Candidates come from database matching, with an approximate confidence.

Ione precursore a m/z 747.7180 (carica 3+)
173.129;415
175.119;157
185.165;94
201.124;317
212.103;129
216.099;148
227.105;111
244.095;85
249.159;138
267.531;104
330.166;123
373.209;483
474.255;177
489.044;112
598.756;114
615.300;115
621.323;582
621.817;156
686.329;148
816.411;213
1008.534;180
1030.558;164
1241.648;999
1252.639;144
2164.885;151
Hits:
* SLEGEVASQVPNTLNEVTPEK, 0.90
Theoretical neutral mass: 2240.1172 Da
Intensity explained: 70%
Protein: Reticulon-3 (Rtn3, Q9ES97)
Protein positions: 529-549
Protein's organism: Mus musculus
Residues whose order the peaks leave open: S1-L2, G4-V6, A7-V10, P11-L14, N15-V17, P19-K21
Peak assignments: [(373.209, "y3"), (474.255, "y4"), (816.411, "y7"), (1241.648, "y11"), (621.323, "y11^2"), (201.124, "b2"), (330.166, "b3"), (615.300, "b6"), (173.129, "a2"), (212.103, "PN internal"), (216.099, "SQ internal"), (227.105, "PE internal"), (244.095, "NE internal")]

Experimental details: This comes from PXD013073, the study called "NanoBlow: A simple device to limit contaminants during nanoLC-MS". In terms of species, the sample is from Mus musculus. Whole mouse brain lysed in SDC, reduced/alkylated, trypsin digested, HLB-SPE cleanup; Easy-nLC 1000 with 7 cm C18-AQ column, 12 or 120 min gradients, Q Exactive positive mode, top-15 DDA HCD. Sample details: material: brain tryptic digest; dose: 100 ng peptide injected. Digestion protease: trypsin. These are HCD spectra acquired on Q Exactive.